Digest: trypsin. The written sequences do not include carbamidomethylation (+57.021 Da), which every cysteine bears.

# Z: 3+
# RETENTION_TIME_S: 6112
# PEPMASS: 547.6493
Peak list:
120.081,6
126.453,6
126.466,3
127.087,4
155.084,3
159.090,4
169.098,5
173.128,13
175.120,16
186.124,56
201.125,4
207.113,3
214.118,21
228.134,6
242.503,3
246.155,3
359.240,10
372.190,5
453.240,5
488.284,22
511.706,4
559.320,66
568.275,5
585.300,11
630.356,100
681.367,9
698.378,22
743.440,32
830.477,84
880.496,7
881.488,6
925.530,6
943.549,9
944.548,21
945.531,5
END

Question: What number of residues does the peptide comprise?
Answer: Peptide length = 16 residues.

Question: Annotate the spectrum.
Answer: 173.128 = int(SL-CO) | 175.120 = y1 | 186.124 = a2 | 201.125 = int(SL) | 214.118 = b2 | 228.134 = int(LN) | 246.155 = y2 | 359.240 = y3 | 372.190 = int(GSLN) | 453.240 = b5-H2O | 488.284 = y4 | 559.320 = y5 | 568.275 = b6-NH3 | 585.300 = b6 | 630.356 = y6 | 681.367 = b7-NH3 | 698.378 = b7 | 743.440 = y7 | 830.477 = y8 | 880.496 = b9-H2O | 943.549 = y9

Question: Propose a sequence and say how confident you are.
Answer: NVGSLNILSIAAELAR
Estimated probability: 0.99
Also possible: none close